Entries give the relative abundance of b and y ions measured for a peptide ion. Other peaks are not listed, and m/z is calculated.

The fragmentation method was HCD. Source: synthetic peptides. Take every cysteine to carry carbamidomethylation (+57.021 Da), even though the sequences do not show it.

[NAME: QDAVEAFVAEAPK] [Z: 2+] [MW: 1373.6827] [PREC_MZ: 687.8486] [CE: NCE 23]
961.4989=100 y9
315.1299=99 b3
244.0928=81 b2
1131.6045=50 y11
1060.5674=44 y10
414.1983=44 b4
832.4564=38 y8
761.4192=27 y7
244.1656=18 y2
515.2824=16 y5
315.2027=15 y3
543.2409=14 b5
444.2453=9 y4
614.2780=7 b6
860.4149=6 b8
931.4520=4 b9
147.1128=3 y1
530.7873=1 y10++
566.3058=1 y11++

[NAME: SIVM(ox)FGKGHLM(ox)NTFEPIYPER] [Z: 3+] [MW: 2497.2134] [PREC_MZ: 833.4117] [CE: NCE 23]
774.4145=100 y6
862.9104=55 b15++
1050.5255=40 y8
1026.5040=36 y17++
201.1234=35 b2
1100.0217=33 y18++
903.4570=32 y7
952.9698=30 y16++
1149.5559=27 y19++
724.8549=25 b13++
401.2143=25 y3
300.1918=22 b3
617.3096=20 b11++
798.3891=17 b14++
447.2272=16 b4
1265.6161=15 y10
387.7109=14 y6++
564.2776=14 y4
763.3714=14 y12++
674.3311=12 b12++
543.7919=11 b10++
1049.5105=11 b18++
831.9009=10 y13++
1151.5731=9 y9
973.4924=9 b9
175.1190=9 y1
860.4116=8 y14++
967.9788=7 b17++
1412.6515=7 y11
677.3617=6 y5
924.4591=5 y15++
594.2956=5 b5
487.2498=5 b9++
1086.5764=4 b10
706.8294=4 y11++
576.2902=3 y9++
779.4120=3 b7
1162.5581=2 b20++

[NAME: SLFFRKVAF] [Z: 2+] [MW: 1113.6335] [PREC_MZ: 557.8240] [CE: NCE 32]
166.0863=100 y1
767.4563=45 y6
457.7660=44 y7++
201.1234=38 b2
779.4563=27 b6
237.1234=24 y2
475.2845=23 b8++
439.7660=20 b7++
878.5247=17 b7
514.3080=15 y8++
620.3879=13 y5
348.1918=5 b3
651.3613=5 b5
384.2318=5 y6++
464.2867=4 y4

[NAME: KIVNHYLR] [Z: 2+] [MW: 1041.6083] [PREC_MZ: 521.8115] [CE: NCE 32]
801.4366=100 y6
702.3682=46 y5
175.1190=44 y1
914.5207=37 y7
457.7640=29 y7++
401.2219=27 y6++
588.3253=20 y4
451.2664=13 y3
242.1863=11 b2
351.6877=6 y5++
288.2030=6 y2
341.2547=5 b3
294.6663=4 y4++

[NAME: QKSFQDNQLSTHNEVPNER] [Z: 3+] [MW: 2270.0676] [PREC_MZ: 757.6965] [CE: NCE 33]
515.2573=100 y4
857.4112=55 y7
1007.9643=42 y17++
614.3256=30 y5
1182.5498=27 y10
497.7387=27 y8++
743.3682=26 y6
826.8848=24 y14++
994.4701=23 y8
175.1190=22 y1
769.3713=16 y13++
964.4483=13 y16++
890.9141=12 y15++
1095.5178=11 y9
591.7785=9 y10++
1295.6339=9 y11
548.2625=9 y9++
712.3499=7 y12++
648.3206=7 y11++
344.1928=4 b3
257.1608=3 b2
734.3468=3 b6
304.1616=2 y2

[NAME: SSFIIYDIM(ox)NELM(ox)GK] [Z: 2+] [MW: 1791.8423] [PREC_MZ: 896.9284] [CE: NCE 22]
1245.5490=100 y10
435.2238=75 b4
1082.4857=56 y9
548.3079=54 b5
1358.6331=42 y11
204.1343=35 y2
322.1397=33 b3
854.3746=29 y7
351.1697=22 y3
711.3712=20 b6
967.4587=18 y8
707.3392=17 y6
736.3622=13 y12++
679.8202=12 y11++
809.8964=12 y13++
464.2537=11 y4
826.3981=11 b7
1086.5176=8 b9
939.4822=8 b8
1589.7225=7 b13
1442.6873=5 b12
1329.6031=5 b11
593.2963=5 y5
1471.7172=4 y12
623.2781=4 y10++
147.1128=3 y1
1200.5605=3 b10

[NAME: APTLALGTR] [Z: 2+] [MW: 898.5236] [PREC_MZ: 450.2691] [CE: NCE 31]
731.4410=100 y7
517.3093=100 y5
630.3933=73 y6
446.2722=45 y4
414.7505=43 y8++
333.1881=28 y3
169.0972=27 b2
270.1448=19 b3
383.2289=12 b4
828.4938=9 y8
175.1190=7 y1
454.2660=3 b5
276.1666=2 y2
366.2242=2 y7++
315.7003=1 y6++
567.3501=1 b6
223.6397=1 y4++

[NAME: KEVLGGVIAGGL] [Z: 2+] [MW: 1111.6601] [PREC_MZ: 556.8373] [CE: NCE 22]
867.5298=100 b9
796.4927=94 b8
317.1819=62 y4
924.5513=61 b10
246.1448=59 y3
189.1234=58 y2
981.5728=57 b11
683.4086=51 b7
132.1019=40 y1
430.2660=35 y5
470.2973=30 b4
643.3774=26 y8
491.2900=20 b11++
756.4614=17 y9
357.2133=16 b3
462.7793=15 b10++
434.2686=15 b9++
398.7500=9 b8++
527.3188=7 b5
584.3402=5 b6
586.3559=4 y7
529.3344=4 y6
855.5298=3 y10
258.1448=3 b2
342.2080=2 b7++

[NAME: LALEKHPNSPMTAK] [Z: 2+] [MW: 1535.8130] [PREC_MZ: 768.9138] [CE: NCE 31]
845.4186=100 y8
982.4775=41 y9
185.1284=26 b2
427.2551=19 b4
298.2125=17 b3
676.8532=17 y12++
547.2908=16 y5
319.1976=16 y3
1239.6150=15 y11
147.1128=14 y1
1110.5724=13 y10
555.7899=11 y10++
218.1499=11 y2
748.3658=11 y7
692.4090=10 b6
695.8610=10 b13++
491.7424=10 y9++
634.3229=10 y6
712.3718=10 y13++
620.3112=9 y11++
990.5367=6 b9
555.3501=6 b5
1218.6300=5 b11
1352.6991=4 y12
903.5047=4 b8
660.3425=4 b12++
1319.6776=4 b12
1390.7147=3 b13
450.2381=3 y4

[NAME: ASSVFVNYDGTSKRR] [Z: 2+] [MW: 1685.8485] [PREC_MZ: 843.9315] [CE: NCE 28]
704.4162=100 y6
175.1190=37 y1
983.4469=21 b9
492.2453=7 b5
1096.5494=7 y9
671.8467=7 y11++
808.4130=6 y14++
591.3137=6 b6
345.1768=6 b4
598.3126=6 y10++
246.1084=5 b3

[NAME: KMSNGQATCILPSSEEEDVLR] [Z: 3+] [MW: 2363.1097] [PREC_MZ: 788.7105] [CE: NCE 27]
1160.5430=100 y10
580.7751=47 y10++
1091.4972=27 b10
1204.5813=20 b11
978.4131=17 b9
1063.4902=14 y9
976.4582=10 y8
1273.6271=7 y11
760.3835=7 y6
637.3171=7 y11++
489.7102=5 b9++
889.4261=5 y7
546.2523=5 b10++
175.1190=4 y1
387.2714=4 y3
646.2977=3 b6
532.2487=3 y9++
717.3348=3 b7
502.2984=3 y4
818.3825=2 b8
631.3409=2 y5
288.2030=2 y2
602.7943=2 b11++
1386.7111=1 y12

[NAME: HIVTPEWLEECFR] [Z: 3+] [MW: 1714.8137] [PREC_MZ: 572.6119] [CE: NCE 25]
740.3032=100 y5
677.3617=67 b6
863.4410=52 b7
611.2606=42 y4
853.3873=31 y6
432.2242=22 b7++
451.2664=18 b4
482.2180=14 y3
427.1973=12 y6++
520.2369=9 y7++
175.1190=8 y1
976.5251=7 b8
251.1503=7 b2
1039.4666=7 y7
488.7662=6 b8++
322.1874=6 y2
370.6552=4 y5++
350.2187=4 b3
274.6632=3 b5++
633.2846=2 y9++
553.2875=2 b9++
1105.5676=2 b9